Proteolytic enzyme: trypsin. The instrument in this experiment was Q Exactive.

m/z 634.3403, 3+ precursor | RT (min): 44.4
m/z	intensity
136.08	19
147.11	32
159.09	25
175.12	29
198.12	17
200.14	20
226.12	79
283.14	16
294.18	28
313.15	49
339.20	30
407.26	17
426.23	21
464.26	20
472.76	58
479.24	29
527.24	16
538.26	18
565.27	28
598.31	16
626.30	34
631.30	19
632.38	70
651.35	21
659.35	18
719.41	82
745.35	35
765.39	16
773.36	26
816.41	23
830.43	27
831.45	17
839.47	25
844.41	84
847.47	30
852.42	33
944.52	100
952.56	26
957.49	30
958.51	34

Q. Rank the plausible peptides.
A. {"VNAGHFFALPQSPQLFK": 0.99}

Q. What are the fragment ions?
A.
mz,ion
147.11,y1
198.12,internal PQ-CO
226.12,internal PQ
294.18,y2
313.15,internal PQS
339.20,internal LPQ
407.26,y3
426.23,internal LPQS
472.76,y8²⁺
479.24,b5
538.26,internal PQSPQ
598.31,a6
626.30,b6
632.38,y5
651.35,internal PQSPQL
719.41,y6
773.36,b7
816.41,a8
844.41,b8
847.47,y7
944.52,y8
957.49,b9